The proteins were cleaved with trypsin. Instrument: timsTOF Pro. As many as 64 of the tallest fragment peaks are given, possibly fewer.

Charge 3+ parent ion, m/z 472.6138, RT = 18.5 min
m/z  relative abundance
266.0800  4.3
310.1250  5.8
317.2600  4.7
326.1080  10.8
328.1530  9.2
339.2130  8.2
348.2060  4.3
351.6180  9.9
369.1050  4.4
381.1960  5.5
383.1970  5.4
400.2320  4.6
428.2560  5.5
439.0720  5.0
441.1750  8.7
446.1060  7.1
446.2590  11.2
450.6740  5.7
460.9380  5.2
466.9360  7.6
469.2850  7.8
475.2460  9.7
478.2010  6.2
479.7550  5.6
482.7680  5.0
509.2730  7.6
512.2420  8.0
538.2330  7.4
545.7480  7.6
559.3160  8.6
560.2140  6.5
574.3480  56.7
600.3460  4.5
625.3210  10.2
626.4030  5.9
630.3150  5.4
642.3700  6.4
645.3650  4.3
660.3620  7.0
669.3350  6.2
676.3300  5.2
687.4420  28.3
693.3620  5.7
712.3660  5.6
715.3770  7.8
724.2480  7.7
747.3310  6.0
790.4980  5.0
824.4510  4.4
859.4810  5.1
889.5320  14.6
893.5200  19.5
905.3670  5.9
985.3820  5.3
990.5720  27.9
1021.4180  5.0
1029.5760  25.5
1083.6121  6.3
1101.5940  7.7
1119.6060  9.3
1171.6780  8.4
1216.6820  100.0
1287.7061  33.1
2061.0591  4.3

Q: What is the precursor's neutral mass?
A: 1414.820 Da [(m/z − 1.00728) × 3].

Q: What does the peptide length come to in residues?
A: Number of residues: 13.

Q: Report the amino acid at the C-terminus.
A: K (lysine).

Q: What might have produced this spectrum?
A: KAPETTTIKDLAK (0.90)

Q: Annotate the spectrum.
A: y4-H2O+ (428.2560) | y4+ (446.2590) | parent-NH3+++ (466.9360) | b5-H2O+ (509.2730) | y5+ (574.3480) | y6+ (687.4420) | b8-H2O+ (824.4510) | y8+ (889.5320) | y9+ (990.5720) | y10-H2O+ (1101.5940) | y10+ (1119.6060) | y11+ (1216.6820) | y12+ (1287.7061)